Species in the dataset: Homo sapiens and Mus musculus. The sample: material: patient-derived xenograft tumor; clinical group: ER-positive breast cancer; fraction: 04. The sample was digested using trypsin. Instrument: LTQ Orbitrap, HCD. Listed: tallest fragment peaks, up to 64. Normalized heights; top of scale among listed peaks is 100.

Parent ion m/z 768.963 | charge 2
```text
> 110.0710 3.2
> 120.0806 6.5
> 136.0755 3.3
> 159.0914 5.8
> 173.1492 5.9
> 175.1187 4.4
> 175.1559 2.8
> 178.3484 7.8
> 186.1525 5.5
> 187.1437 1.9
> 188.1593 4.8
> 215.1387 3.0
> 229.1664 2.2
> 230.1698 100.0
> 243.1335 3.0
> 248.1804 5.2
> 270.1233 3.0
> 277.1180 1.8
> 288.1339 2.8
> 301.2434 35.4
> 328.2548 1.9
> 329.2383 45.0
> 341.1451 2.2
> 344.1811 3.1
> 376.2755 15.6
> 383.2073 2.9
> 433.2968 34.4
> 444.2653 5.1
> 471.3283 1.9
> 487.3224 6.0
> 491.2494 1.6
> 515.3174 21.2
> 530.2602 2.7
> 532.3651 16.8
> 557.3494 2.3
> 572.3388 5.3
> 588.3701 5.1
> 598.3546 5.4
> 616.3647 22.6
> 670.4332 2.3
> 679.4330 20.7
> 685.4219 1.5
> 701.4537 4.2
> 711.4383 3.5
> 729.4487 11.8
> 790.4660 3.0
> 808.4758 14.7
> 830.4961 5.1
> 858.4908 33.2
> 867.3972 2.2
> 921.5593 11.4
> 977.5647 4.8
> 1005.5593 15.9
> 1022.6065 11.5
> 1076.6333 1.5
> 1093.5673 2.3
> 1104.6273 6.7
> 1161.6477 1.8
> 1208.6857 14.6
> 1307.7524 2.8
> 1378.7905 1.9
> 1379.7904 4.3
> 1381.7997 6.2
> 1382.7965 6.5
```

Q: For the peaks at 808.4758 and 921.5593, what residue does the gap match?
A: Taking the difference yields 113.0835, in agreement with leucine or isoleucine (L/I), residue mass 113.0841.

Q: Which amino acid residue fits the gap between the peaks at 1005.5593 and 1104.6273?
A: The peaks are 99.0680 apart, matching valine (V) with residue mass 99.0684.

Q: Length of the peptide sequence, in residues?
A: Peptide length = 9 residues.

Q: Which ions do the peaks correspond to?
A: 230.1698 [intact tag]; 329.2383 [b1]; 301.2434 [a1]; 433.2968 [y2]; 858.4908 [b5]; 616.3647 [b3]; 515.3174 [b2]; 679.4330 [y4]; 532.3651 [y3]; 1005.5593 [b6]; 376.2755 [y1]; 808.4758 [y5]; 1208.6857 [y8]; 729.4487 [b4]; 1022.6065 [y7]; 921.5593 [y6]; 1104.6273 [b7]; 120.0806 [imm. F]; 487.3224 [a2]; 159.0914 [imm. W]; 598.3546 [b3-H2O]; 588.3701 [a3]; 830.4961 [a5]; 977.5647 [a6]; 701.4537 [a4]; 711.4383 [b4-H2O]; 344.1811 [internal TLE]; 270.1233 [internal WT-H2O]; 215.1387 [internal TL]; 243.1335 [internal LE]; 790.4660 [y5-H2O]; 288.1339 [internal WT]; 530.2602 [internal WTLE]; 187.1437 [internal TL-CO]; 1161.6477 [b8]; 277.1180 [internal EF]; 491.2494 [internal TLEF]; 1076.6333 [a7]

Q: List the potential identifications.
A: (tmt)-VWTLEFVGK(tmt)
Match confidence: 0.99

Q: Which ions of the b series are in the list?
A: b1, b2, b3, b4, b5, b6, b7 and b8.